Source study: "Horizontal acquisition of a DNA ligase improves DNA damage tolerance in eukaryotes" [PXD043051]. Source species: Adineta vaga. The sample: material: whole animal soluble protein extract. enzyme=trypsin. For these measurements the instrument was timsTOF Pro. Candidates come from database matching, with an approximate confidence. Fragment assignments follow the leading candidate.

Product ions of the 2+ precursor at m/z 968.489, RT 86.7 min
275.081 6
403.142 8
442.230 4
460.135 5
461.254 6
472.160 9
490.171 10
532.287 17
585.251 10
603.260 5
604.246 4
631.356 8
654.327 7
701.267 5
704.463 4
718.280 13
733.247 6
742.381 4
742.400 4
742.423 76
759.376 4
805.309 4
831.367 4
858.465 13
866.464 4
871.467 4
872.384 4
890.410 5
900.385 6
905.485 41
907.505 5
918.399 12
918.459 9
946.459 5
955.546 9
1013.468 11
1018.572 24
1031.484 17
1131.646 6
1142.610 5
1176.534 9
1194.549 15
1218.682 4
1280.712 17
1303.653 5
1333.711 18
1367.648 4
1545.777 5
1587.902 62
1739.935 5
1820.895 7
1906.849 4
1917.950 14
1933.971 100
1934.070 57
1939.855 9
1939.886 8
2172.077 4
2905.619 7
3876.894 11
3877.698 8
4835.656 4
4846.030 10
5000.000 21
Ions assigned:
ion	m/z
y_3	461.254
y_4	532.287
y_6	742.423
y_7	905.485
y_8	1018.572
y_9	1131.646
y_10	1218.682
y_11	1333.711
b_2	275.081
b_3	403.142
b_4	490.171
b_5	603.260
b_6	718.280
b_7	805.309
b_8	918.399
b_9	1031.484
b_10	1194.549
b_4-H2O	472.160
b_5-H2O	585.251
b_6-NH3	701.267
b_8-H2O	900.385
b_9-H2O	1013.468
b_10-H2O	1176.534
Proposed peptide: NC[Carbamidomethyl]QSLDSLLYPIAQWK (95%)
Formula: C87H134N22O26S; Observed mass: 1934.963 Da; Order not shown by the fragments: N1-C2, P11-I12, Q14-K16